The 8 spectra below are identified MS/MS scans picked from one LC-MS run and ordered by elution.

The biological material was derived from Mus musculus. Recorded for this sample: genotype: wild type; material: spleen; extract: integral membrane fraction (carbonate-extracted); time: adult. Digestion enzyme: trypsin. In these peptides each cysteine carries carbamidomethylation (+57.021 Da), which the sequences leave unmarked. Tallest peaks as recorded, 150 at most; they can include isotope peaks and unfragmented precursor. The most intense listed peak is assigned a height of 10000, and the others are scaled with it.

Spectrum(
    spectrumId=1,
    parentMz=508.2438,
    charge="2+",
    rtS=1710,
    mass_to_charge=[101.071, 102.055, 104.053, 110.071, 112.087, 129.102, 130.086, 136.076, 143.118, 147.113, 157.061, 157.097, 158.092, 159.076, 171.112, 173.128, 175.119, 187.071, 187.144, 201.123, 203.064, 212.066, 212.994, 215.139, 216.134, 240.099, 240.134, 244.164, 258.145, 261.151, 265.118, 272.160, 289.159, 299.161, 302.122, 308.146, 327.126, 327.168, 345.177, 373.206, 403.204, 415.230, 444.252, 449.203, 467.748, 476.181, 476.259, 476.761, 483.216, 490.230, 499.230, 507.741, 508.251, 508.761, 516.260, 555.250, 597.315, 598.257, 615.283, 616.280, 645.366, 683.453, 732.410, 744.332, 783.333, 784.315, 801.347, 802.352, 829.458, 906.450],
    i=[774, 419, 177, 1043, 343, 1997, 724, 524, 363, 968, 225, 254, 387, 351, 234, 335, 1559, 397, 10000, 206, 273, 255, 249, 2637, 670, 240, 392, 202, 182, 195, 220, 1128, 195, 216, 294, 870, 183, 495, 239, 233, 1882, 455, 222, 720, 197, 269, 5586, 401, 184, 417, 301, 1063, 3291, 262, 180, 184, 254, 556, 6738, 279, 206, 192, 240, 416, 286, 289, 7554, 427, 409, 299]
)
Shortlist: {"TLGEPDNNR": "very high"}
Ion assignments: 175.119 y1 | 289.159 y2 | 403.204 y3 | 615.283 y5 | 308.146 y5^2+ | 744.332 y6 | 801.347 y7 | 215.139 b2 | 272.160 b3 | 158.092 y1-NH3 | 598.257 y5-NH3 | 783.333 y7-H2O | 784.315 y7-NH3 | 449.203 y8-NH3^2+ | 187.144 a2 | 244.164 a3 | 143.118 int. LG-CO | 159.076 int. GE-CO | 171.112 int. LG | 187.071 int. GE | 102.055 E immonium | 112.087 R-NH3 immonium | 802.352 y7 iso1

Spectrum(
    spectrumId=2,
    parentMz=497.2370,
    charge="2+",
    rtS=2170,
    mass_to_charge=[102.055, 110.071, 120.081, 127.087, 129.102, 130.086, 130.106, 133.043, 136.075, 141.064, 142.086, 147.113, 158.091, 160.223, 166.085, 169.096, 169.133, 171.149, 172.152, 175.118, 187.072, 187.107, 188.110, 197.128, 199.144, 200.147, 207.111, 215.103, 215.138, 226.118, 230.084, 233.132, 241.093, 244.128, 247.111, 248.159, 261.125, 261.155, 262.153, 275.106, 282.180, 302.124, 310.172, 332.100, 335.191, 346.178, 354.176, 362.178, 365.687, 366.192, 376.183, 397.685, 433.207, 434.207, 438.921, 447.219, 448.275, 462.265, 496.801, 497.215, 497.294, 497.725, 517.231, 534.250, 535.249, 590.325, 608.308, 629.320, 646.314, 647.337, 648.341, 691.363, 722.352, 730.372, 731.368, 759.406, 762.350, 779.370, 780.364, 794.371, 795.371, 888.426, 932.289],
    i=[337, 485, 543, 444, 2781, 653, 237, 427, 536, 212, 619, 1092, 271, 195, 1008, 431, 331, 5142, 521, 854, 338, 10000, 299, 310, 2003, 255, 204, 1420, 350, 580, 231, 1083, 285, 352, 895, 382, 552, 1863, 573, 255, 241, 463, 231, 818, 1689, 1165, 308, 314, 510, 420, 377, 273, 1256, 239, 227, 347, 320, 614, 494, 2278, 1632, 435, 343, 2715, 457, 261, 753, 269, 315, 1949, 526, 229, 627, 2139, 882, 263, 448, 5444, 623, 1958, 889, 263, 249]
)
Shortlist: {"DVGNCISTK": "very high"}
Ion assignments: 147.113 y1 | 248.159 y2 | 335.191 y3 | 448.275 y4 | 608.308 y5 | 722.352 y6 | 779.370 y7 | 215.103 b2 | 129.102 y1-H2O | 130.086 y1-NH3 | 762.350 y7-NH3 | 187.107 a2 | 244.128 a3 | 332.100 int. GNC | 133.043 C(cam) immonium | 130.106 y1-H2O iso1 | 188.110 a2 iso1
Apparently also in the isolation window: VVM(ox)ITGDNK, charge 2, m/z 496.76; its peaks: 199.144 b2 | 261.155 y2 | 346.178 b3 | 376.183 y3 | 433.207 y4 | 534.250 y5 | 647.337 y6 | 794.371 y7

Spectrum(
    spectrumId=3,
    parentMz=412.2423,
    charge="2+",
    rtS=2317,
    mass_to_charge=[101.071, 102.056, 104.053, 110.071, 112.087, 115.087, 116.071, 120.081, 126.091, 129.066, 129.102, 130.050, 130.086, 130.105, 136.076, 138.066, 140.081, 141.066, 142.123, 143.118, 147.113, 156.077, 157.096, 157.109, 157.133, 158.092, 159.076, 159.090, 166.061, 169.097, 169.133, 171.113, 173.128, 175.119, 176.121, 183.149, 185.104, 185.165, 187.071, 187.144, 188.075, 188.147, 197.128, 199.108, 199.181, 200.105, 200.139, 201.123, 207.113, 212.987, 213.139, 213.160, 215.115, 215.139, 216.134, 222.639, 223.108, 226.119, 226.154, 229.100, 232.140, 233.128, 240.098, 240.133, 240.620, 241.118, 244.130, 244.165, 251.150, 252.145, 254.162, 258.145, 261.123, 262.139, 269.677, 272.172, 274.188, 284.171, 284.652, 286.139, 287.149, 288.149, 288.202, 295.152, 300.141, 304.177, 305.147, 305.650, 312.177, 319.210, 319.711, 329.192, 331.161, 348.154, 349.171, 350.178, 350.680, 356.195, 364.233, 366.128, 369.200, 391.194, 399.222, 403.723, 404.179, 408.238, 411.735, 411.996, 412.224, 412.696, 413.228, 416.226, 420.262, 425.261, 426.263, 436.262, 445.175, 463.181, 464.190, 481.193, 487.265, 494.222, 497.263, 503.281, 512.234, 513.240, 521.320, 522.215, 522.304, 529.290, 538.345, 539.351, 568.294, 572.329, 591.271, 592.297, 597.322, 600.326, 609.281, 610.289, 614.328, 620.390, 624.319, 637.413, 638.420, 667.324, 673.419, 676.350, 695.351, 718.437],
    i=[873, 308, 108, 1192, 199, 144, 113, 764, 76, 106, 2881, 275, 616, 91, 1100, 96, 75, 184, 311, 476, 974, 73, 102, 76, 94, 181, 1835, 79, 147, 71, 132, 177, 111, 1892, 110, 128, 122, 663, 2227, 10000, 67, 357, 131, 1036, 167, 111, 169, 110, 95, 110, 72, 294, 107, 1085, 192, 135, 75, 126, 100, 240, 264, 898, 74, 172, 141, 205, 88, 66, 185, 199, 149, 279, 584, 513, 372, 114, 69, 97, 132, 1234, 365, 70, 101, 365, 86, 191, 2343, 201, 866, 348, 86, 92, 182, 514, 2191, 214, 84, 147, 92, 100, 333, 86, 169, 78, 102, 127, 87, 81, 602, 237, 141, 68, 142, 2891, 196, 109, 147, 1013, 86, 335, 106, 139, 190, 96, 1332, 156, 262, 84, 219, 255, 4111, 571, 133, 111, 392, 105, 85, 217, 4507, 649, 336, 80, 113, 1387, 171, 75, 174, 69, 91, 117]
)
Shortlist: {"DAVIIHR": "very high"}
Ion assignments: 175.119 y1 | 312.177 y2 | 425.261 y3 | 538.345 y4 | 269.677 y4^2+ | 637.413 y5 | 319.210 y5^2+ | 187.071 b2 | 286.139 b3 | 399.222 b4 | 157.109 y1-H2O | 158.092 y1-NH3 | 295.152 y2-NH3 | 408.238 y3-NH3 | 521.320 y4-NH3 | 620.390 y5-NH3 | 159.076 a2 | 258.145 a3 | 364.233 int. IIH | 110.071 H immonium | 112.087 R-NH3 immonium | 176.121 y1 iso1 | 188.075 b2 iso1 | 319.711 y5^2+ iso1 | 426.263 y3 iso1 | 539.351 y4 iso1 | 638.420 y5 iso1

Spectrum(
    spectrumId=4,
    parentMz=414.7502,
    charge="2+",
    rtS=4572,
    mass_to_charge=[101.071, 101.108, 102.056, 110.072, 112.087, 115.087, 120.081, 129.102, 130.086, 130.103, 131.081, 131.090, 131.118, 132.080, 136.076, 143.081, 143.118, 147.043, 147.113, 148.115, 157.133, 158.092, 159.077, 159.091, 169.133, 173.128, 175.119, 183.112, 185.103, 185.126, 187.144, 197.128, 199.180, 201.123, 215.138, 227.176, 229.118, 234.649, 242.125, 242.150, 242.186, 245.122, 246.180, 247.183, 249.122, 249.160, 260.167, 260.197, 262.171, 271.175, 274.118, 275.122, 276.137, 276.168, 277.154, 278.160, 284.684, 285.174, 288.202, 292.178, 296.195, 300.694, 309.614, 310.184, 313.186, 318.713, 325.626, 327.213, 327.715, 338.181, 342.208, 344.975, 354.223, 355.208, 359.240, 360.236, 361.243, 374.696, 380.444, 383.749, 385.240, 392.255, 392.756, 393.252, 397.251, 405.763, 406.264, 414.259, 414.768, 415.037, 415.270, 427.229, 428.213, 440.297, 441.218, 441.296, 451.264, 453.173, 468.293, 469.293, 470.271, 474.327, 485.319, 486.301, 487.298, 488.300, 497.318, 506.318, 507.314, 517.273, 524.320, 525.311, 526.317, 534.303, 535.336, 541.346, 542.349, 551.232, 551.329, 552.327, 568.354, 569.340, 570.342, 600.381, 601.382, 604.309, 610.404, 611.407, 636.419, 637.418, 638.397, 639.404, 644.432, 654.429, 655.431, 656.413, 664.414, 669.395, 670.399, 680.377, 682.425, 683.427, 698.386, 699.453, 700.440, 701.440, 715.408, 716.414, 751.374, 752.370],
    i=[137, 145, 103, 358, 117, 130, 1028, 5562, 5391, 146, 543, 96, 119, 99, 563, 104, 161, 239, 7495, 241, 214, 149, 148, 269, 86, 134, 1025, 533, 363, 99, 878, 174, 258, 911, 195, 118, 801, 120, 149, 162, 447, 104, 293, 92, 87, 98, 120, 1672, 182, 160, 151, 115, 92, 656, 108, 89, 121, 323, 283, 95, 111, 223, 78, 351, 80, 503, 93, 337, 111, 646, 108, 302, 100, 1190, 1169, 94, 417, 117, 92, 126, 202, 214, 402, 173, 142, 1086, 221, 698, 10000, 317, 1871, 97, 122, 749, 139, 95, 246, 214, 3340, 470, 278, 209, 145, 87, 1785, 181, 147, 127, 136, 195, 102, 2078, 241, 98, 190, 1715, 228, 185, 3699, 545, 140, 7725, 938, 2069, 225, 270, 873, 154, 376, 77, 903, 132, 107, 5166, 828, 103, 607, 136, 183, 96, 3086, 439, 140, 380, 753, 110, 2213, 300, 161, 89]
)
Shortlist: {"LDIQALR": "high"}
Ion assignments: 175.119 y1 | 288.202 y2 | 359.240 y3 | 487.298 y4 | 600.381 y5 | 300.694 y5^2+ | 715.408 y6 | 229.118 b2 | 158.092 y1-NH3 | 271.175 y2-NH3 | 470.271 y4-NH3 | 292.178 y5-NH3^2+ | 698.386 y6-NH3 | 201.123 a2 | 101.071 Q immonium | 112.087 R-NH3 immonium | 488.300 y4 iso1 | 601.382 y5 iso1 | 716.414 y6 iso1

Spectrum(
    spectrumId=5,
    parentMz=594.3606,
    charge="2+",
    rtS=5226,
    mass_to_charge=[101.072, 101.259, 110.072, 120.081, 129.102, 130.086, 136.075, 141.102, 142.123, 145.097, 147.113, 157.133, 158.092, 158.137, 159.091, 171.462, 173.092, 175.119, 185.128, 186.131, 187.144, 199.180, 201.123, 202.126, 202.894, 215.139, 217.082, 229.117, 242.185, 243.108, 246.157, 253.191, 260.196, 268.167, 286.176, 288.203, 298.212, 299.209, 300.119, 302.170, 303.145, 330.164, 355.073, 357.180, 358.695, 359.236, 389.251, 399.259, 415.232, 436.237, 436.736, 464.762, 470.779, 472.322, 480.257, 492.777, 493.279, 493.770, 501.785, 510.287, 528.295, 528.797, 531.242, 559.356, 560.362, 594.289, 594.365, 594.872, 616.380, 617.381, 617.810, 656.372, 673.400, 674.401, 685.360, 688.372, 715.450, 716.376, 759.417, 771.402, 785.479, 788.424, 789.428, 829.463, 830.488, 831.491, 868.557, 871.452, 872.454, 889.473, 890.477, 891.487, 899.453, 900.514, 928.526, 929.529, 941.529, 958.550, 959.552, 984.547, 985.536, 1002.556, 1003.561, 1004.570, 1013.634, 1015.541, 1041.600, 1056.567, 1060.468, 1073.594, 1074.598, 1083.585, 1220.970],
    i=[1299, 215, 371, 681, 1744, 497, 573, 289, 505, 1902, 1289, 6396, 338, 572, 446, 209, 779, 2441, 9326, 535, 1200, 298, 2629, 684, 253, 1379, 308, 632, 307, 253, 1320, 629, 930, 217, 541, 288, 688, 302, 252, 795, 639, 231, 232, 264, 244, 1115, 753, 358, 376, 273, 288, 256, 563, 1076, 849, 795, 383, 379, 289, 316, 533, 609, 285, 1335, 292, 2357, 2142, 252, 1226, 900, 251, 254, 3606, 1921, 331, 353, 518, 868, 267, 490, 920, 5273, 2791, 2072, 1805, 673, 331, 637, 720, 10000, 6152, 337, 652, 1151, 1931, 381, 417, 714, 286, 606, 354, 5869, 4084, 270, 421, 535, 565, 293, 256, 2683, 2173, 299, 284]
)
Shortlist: {"YRPGLELVLK": "high"}
Ion assignments: 147.113 y1 | 260.196 y2 | 868.557 y8 | 716.376 b6 | 358.695 b6^2+ | 829.463 b7 | 415.232 b7^2+ | 928.526 b8 | 464.762 b8^2+ | 1041.600 b9 | 129.102 y1-H2O | 130.086 y1-NH3 | 242.185 y2-H2O | 303.145 b2-NH3 | 594.365 precursor^2+ | 136.075 Y immonium | 594.872 precursor^2+ iso1 | 929.529 b8 iso1
Apparently also in the isolation window: DLQNVNITLR, charge 2, m/z 593.33; its peaks: 175.119 y1 | 229.117 b2 | 288.203 y2 | 357.180 b3 | 389.251 y3 | 616.380 y5 | 715.450 y6

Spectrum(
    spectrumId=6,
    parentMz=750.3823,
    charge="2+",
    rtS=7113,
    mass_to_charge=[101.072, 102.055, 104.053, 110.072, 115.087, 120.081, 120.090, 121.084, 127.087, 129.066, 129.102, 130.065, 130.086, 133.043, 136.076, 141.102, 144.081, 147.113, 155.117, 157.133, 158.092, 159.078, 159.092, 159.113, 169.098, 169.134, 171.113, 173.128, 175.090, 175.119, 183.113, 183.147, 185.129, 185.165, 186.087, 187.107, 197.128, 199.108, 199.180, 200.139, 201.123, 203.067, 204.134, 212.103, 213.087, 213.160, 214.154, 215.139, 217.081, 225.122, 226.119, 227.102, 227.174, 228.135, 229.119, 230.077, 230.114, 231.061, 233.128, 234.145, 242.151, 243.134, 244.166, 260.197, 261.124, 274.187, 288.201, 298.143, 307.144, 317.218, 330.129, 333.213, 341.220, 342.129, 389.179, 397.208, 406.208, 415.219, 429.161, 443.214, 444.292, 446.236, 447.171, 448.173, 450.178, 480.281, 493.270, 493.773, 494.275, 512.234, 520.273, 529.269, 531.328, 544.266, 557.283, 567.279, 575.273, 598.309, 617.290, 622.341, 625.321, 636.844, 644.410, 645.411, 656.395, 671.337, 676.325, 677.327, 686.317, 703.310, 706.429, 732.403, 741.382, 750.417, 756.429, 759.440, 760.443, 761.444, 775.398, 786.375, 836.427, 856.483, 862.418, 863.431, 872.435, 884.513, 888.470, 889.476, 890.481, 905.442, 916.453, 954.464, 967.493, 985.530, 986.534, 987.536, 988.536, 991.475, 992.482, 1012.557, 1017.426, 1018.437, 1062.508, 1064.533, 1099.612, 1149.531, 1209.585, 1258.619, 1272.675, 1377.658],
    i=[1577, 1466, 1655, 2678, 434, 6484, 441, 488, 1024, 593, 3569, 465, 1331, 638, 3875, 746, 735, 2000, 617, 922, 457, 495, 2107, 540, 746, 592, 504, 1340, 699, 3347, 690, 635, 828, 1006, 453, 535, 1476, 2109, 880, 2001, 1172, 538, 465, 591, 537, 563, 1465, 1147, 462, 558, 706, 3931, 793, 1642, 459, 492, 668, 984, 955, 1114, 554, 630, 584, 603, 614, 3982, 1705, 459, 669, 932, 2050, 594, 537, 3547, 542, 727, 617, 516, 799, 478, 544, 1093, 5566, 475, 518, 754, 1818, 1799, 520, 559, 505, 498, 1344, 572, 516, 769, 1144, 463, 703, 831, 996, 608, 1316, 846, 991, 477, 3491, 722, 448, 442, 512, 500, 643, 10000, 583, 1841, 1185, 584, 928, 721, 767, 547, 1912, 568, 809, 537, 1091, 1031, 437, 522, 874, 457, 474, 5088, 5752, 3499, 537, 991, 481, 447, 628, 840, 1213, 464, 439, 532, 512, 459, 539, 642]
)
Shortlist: {"QIDNLCYLFVSK": "very high"}
Ion assignments: 147.113 y1 | 234.145 y2 | 333.213 y3 | 480.281 y4 | 756.429 y6 | 916.453 y7 | 1258.619 y10 | 242.151 b2 | 129.102 y1-H2O | 130.086 y1-NH3 | 225.122 b2-NH3 | 567.279 b5-NH3 | 1149.531 b9-H2O | 101.072 a1 | 214.154 a2 | 741.382 precursor-H2O^2+ | 120.081 F immonium | 133.043 C(cam) immonium | 136.076 Y immonium | 121.084 F immonium iso1

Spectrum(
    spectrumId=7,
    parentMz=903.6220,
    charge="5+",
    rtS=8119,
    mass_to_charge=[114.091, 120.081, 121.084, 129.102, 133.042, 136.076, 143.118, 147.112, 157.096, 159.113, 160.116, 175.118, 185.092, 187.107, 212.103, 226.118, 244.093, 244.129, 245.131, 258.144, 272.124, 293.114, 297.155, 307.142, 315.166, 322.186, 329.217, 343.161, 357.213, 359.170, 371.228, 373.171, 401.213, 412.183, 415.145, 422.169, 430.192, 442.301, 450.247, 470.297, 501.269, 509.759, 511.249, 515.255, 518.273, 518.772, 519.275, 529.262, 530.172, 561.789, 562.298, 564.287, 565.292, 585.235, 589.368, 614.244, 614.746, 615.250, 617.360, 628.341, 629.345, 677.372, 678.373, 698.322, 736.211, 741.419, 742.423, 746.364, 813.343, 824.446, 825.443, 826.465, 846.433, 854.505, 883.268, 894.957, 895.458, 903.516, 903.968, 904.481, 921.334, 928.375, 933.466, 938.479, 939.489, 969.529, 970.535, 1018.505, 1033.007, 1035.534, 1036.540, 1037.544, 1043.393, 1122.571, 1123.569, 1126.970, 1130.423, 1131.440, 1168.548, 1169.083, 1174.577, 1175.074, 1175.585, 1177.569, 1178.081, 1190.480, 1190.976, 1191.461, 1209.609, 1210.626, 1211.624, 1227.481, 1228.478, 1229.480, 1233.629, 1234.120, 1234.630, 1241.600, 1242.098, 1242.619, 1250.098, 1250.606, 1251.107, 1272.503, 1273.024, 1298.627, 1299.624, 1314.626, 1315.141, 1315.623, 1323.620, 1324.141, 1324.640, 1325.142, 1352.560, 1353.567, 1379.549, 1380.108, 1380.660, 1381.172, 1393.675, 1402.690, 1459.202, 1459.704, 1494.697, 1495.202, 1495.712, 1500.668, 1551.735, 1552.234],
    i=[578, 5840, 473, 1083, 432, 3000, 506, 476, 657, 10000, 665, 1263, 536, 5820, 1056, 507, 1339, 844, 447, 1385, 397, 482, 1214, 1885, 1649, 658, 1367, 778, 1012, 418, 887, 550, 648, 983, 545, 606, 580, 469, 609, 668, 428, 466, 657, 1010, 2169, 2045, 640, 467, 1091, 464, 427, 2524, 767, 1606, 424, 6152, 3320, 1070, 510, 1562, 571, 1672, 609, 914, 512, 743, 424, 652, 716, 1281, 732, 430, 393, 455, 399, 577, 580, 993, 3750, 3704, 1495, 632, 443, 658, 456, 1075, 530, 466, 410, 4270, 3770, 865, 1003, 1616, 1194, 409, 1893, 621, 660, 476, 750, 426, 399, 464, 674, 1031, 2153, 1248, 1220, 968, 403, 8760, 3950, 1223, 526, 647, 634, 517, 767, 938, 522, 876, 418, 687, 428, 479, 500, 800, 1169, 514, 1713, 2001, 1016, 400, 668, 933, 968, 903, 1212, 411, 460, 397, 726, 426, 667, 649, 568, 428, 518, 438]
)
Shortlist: {"SVADGVYETSFFVNRDYSFHKLSYLTFIPSDDDIYDCK": "high"}
Ion assignments: 147.112 y1 | 307.142 y2 | 422.169 y3 | 585.235 y4 | 698.322 y5 | 813.343 y6 | 928.375 y7 | 1043.393 y8 | 1130.423 y9 | 1227.481 y10 | 614.244 y10^2+ | 187.107 b2 | 258.144 b3 | 373.171 b4 | 430.192 b5 | 529.262 b6 | 129.102 y1-H2O | 412.183 b5-H2O | 511.249 b6-H2O | 159.113 a2 | 501.269 a6 | 157.096 int. GV | 185.092 int. PS | 244.093 int. ADG | 272.124 int. DGV | 293.114 int. YE | 329.217 int. KLS | 343.161 int. VADG | 415.145 int. PSDD | 530.172 int. PSDDD | 120.081 F immonium | 133.042 C(cam) immonium | 136.076 Y immonium | 121.084 F immonium iso1 | 160.116 a2 iso1 | 614.746 y10^2+ iso1 | 615.250 y10^2+ iso2 | 1228.478 y10 iso1 | 1229.480 y10 iso2

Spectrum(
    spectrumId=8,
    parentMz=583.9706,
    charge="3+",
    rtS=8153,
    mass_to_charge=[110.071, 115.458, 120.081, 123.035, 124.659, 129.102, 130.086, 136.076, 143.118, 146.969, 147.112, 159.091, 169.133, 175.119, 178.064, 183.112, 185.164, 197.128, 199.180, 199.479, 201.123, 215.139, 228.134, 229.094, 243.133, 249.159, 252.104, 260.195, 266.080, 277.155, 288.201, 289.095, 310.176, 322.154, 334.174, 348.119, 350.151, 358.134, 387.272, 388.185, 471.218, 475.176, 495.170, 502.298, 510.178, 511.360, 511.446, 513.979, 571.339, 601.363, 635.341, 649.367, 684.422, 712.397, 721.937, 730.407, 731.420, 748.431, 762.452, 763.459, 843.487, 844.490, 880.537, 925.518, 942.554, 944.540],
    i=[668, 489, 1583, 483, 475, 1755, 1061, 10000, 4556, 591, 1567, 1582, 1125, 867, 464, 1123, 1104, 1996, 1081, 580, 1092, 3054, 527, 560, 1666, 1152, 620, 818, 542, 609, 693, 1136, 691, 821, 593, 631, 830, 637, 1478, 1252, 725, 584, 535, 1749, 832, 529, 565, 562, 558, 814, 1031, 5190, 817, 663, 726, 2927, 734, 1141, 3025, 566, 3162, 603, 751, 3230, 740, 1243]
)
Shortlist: {"GLYWCQVIENNILK": "very high"}
Ion assignments: 147.112 y1 | 260.195 y2 | 601.363 y5 | 730.407 y6 | 843.487 y7 | 942.554 y8 | 334.174 b3 | 129.102 y1-H2O | 130.086 y1-NH3 | 712.397 y6-H2O | 925.518 y8-NH3 | 143.118 a2 | 358.134 int. ENN | 471.218 int. IENN | 475.176 int. WCQ | 510.178 int. YWC | 136.076 Y immonium | 159.091 W immonium | 844.490 y7 iso1